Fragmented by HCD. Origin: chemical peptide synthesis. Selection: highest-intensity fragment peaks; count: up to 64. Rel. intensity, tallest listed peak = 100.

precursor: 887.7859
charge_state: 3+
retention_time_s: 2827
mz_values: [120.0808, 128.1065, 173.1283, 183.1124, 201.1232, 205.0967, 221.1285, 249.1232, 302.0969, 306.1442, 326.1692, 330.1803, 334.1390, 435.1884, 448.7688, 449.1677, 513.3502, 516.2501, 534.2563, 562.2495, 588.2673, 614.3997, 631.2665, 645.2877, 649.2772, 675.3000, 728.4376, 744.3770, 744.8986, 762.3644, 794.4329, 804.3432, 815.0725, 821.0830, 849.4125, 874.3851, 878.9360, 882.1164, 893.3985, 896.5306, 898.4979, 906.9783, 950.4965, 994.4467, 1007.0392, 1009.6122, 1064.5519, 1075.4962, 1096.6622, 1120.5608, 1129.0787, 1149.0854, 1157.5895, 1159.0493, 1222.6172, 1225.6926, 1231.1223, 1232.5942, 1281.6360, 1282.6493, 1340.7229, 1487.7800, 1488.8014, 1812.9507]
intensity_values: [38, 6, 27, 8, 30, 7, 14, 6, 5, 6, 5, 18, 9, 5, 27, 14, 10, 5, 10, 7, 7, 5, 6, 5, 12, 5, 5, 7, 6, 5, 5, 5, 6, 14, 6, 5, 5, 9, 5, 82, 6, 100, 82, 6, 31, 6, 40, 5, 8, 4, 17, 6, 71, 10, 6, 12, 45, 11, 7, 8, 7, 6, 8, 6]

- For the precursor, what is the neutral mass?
  2660.336 Da = 3 × (m/z − 1.00728).

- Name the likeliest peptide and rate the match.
  VTFGEDLSPEVFDESLPANTPLRK
Certainty: very high

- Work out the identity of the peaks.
  y16++ at 906.9783 | y17++ at 950.4965 | y8+ at 896.5306 | y21++ at 1157.5895 | y22++ at 1231.1223 | y19++ at 1064.5519 | Imm-F at 120.0808 | y18++ at 1007.0392 | b2+ at 201.1232 | y8++ at 448.7688 | a2+ at 173.1283 | b3-H2O+ at 330.1803 | y20++ at 1129.0787 | internal-TF-CO at 221.1285 | y22+++ at 821.0830 | internal-FGED at 449.1677 | b6+ at 649.2772 | y11+ at 1225.6926 | b5+ at 534.2563 | y4+ at 513.3502 | precursor-NH3+++ at 882.1164 | internal-FGE at 334.1390 | y10+ at 1096.6622 | b2-H2O+ at 183.1124 | y12+ at 1340.7229 | y23++ at 1281.6360 | internal-PEVFD at 588.2673 | internal-FG at 205.0967 | y9+ at 1009.6122 | y22-NH3++ at 1222.6172 | y13+ at 1487.7800 | internal-TF at 249.1232 | internal-TFG at 306.1442 | b6-H2O+ at 631.2665 | y16+ at 1812.9507 | internal-TFGE at 435.1884 | y6+ at 728.4376 | internal-PEV at 326.1692 | b7+ at 762.3644 | b5-H2O+ at 516.2501 | b10+ at 1075.4962 | y5+ at 614.3997 | internal-GED at 302.0969 | y20-NH3++ at 1120.5608